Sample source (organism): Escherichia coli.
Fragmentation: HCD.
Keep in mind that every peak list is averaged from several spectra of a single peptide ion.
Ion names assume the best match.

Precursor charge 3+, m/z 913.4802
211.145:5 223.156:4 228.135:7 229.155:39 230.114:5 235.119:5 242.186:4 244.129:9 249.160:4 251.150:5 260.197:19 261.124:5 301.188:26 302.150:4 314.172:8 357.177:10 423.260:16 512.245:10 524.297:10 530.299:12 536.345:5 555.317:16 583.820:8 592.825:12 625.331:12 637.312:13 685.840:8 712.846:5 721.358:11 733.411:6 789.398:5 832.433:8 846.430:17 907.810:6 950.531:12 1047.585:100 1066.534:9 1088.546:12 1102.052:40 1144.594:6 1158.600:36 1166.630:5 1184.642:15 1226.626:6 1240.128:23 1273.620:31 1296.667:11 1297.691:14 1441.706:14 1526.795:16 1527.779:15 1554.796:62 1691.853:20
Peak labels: internal-LH-CO (223.156), b2 (228.135), internal-SAA (230.114), internal-HP (235.119), y2-H2O (242.186), internal-LH (251.150), y2 (260.197), b3 (357.177), y3 (423.260), internal-PGQSAA (512.245), y10(2+) (524.297), y4 (536.345), y11-H2O(2+) (583.820), y11(2+) (592.825), b11(2+) (637.312), b12(2+) (685.840), b13-NH3(2+) (712.846), b13(2+) (721.358), y14(2+) (733.411), b15(2+) (846.430), precursor-NH3(3+) (907.810), y9 (950.531), y10 (1047.585), b20(2+) (1066.534), b9 (1088.546), b21(2+) (1102.052), b22(2+) (1158.600), y11-H2O (1166.630), y11 (1184.642), b23(2+) (1240.128), b11 (1273.620), b24(2+) (1296.667), b13 (1441.706), a14 (1526.795), a14 isotope (1527.779), b14 (1554.796), b15 (1691.853)
First choice: LNEVEFRAEANPALHPGQSAAIYLK - 99%
Chemical formula: C123H192N34O37
Explained intensity: 77%
Backbone bonds with an ion: 14 of 24
Protein match: Phenylalanine--tRNA ligase beta subunit (pheT, P07395)
Protein positions: 631-655
Species: Escherichia coli
Residues the ladder does not order: L1-N2, V4-E9, A10-N11, G17-A20